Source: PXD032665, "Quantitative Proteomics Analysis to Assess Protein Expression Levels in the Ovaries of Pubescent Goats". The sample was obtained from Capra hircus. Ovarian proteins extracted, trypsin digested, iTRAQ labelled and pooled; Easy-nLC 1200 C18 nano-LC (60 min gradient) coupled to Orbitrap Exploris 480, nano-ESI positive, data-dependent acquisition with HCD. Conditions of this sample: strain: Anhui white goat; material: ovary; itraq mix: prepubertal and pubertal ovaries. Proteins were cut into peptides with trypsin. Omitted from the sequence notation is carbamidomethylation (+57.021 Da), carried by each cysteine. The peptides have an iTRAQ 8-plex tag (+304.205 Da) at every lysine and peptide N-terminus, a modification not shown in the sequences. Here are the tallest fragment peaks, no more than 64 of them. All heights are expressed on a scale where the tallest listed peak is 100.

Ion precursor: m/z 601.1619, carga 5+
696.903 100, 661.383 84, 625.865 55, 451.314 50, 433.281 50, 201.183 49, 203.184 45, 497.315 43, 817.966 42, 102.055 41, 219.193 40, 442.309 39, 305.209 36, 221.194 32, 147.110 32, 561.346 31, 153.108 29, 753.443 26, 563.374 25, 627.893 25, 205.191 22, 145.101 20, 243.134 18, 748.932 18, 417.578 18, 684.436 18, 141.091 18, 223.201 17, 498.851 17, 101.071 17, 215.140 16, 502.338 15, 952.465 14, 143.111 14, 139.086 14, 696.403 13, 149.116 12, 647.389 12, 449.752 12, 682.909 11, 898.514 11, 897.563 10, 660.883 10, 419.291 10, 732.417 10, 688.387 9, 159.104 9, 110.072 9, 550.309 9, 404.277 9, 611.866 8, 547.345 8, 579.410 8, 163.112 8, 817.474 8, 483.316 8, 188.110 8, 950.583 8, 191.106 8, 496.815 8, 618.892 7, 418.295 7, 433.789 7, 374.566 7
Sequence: QKQQEAALELEELKK
Probability: 0.99
Close rivals: none
Modifications: only the fixed ones | Elemental formula: C105[13C]28H229N33[15N]4O39 | Theoretical neutral mass: 3000.7894 Da | Intensity explained: 53% | Cleavages seen: 13 of 14
Fragment matches:
696.903 100 (b7²⁺), 661.383 84 (b6²⁺), 625.865 55 (b5²⁺), 451.314 50 (y1), 433.281 50 (b2²⁺), 201.183 49 (unassigned), 203.184 45 (unassigned), 497.315 43 (b3²⁺), 817.966 42 (b9²⁺), 102.055 41 (immonium E), 219.193 40 (unassigned), 442.309 39 (y2²⁺), 305.209 36 (whole tag), 221.194 32 (unassigned), 147.110 32 (unassigned), 561.346 31 (b4²⁺), 153.108 29 (unassigned), 753.443 26 (b8²⁺), 563.374 25 (y4²⁺), 627.893 25 (y5²⁺), 205.191 22 (unassigned), 145.101 20 (unassigned), 243.134 18 (int(LE)), 748.932 18 (unassigned), 417.578 18 (unassigned), 684.436 18 (y6²⁺), 141.091 18 (unassigned), 223.201 17 (unassigned), 498.851 17 (y3²⁺), 101.071 17 (immonium Q), 215.140 16 (unassigned), 502.338 15 (unassigned), 952.465 14 (unassigned), 143.111 14 (unassigned), 139.086 14 (unassigned), 696.403 13 (unassigned), 149.116 12 (unassigned), 647.389 12 (unassigned), 449.752 12 (unassigned), 682.909 11 (unassigned), 898.514 11 (unassigned), 897.563 10 (unassigned), 660.883 10 (unassigned), 419.291 10 (unassigned), 732.417 10 (unassigned), 688.387 9 (b7-NH3²⁺), 159.104 9 (unassigned), 110.072 9 (unassigned), 550.309 9 (unassigned), 404.277 9 (unassigned), 611.866 8 (unassigned), 547.345 8 (unassigned), 579.410 8 (unassigned), 163.112 8 (unassigned), 817.474 8 (unassigned), 483.316 8 (unassigned), 188.110 8 (unassigned), 950.583 8 (unassigned), 191.106 8 (unassigned), 496.815 8 (unassigned), 618.892 7 (y5-H2O²⁺), 418.295 7 (unassigned), 433.789 7 (unassigned), 374.566 7 (unassigned)